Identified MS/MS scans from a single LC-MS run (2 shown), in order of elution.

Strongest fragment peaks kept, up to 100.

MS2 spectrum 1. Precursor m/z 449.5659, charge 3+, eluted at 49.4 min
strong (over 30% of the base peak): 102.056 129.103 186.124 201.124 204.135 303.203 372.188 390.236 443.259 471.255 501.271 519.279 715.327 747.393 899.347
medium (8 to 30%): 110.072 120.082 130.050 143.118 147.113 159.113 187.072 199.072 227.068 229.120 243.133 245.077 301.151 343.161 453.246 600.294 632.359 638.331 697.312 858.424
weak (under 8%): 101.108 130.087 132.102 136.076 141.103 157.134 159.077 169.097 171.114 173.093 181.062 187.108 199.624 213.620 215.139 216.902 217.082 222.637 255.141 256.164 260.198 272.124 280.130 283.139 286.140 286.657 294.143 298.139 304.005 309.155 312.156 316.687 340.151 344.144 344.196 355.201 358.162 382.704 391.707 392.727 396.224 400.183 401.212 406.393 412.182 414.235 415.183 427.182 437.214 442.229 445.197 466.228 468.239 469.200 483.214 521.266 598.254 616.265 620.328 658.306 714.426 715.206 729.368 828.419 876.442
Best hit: GKDAVEDLESVGK (high)
Formula: C56H95N15O23 | Share of listed intensity explained: 75% | Bonds covered: 11 of 12 | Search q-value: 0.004 | Taxon: Homo sapiens
Ions assigned: y1 at 147.113, y2 at 204.135, y3 at 303.203, y4 at 390.236, y5 at 519.279, y6 at 632.359, y6^2 at 316.687, y7 at 747.393, y8 at 876.442, b2 at 186.124, b3 at 301.151, b4 at 372.188, b5 at 471.255, b6 at 600.294, b7 at 715.327, b7^2 at 358.162, b8 at 828.419, y1-18 at 129.103, y1-17 at 130.087, y2-17 at 187.108, y5-18 at 501.271, y8-18 at 858.424, b2-17 at 169.097, b3-18 at 283.139, b5-18 at 453.246, b7-18 at 697.312, a4 at 344.196, internal AV-28 at 143.118, internal DA-28 at 159.077, internal AV at 171.114, internal DA at 187.072, internal ES-18 at 199.072, internal VE-28 at 201.124, internal LE-28 at 215.139, internal ES at 217.082, internal ED-18 at 227.068, internal VE at 229.120, internal LE at 243.133, internal ED at 245.077, internal DAV at 286.140, internal VED at 344.144, internal KDAV at 414.235, internal DAVE at 415.183, internal DLES at 445.197, immonium K at 101.108, immonium E at 102.056

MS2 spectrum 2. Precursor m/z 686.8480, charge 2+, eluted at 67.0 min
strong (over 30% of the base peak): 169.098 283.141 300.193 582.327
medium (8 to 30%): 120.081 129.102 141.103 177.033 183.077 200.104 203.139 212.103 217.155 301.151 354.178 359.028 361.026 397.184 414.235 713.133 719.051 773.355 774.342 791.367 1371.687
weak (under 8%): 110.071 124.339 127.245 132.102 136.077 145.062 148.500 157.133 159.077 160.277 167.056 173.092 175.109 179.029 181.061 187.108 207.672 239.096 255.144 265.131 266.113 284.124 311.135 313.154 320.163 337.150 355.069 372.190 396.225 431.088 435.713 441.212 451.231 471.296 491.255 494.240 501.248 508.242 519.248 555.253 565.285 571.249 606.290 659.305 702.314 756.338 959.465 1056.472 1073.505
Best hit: AQTAFSANPANPAI (high)
Formula: C60H93N17O20 | Share of listed intensity explained: 67% | Bonds covered: 9 of 13 | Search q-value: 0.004 | Taxon: Homo sapiens
Ions assigned: y1 at 132.102, y2 at 203.139, y3 at 300.193, y4 at 414.235, y6 at 582.327, b2 at 200.104, b3 at 301.151, b4 at 372.190, b6 at 606.290, b8 at 791.367, b10 at 959.465, b11 at 1073.505, y4-18 at 396.225, b2-17 at 183.077, b3-18 at 283.141, b3-17 at 284.124, b4-18 at 354.178, b5-18 at 501.248, b7-18 at 659.305, b8-18 at 773.355, b8-17 at 774.342, b11-17 at 1056.472, internal PA-28 at 141.103, internal SA at 159.077, internal PA at 169.098, internal TA at 173.092, internal NP at 212.103, internal TAF at 320.163, internal NPAN at 397.184, internal PANPA at 451.231, immonium F at 120.081

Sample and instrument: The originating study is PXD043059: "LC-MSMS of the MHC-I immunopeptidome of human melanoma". The origin of the sample is Homo sapiens. Conditions of this sample: extract: MHC class I immunoprecipitated peptides. The peptides were not produced by a protease digestion step. Acquisition instrument: orbitrap.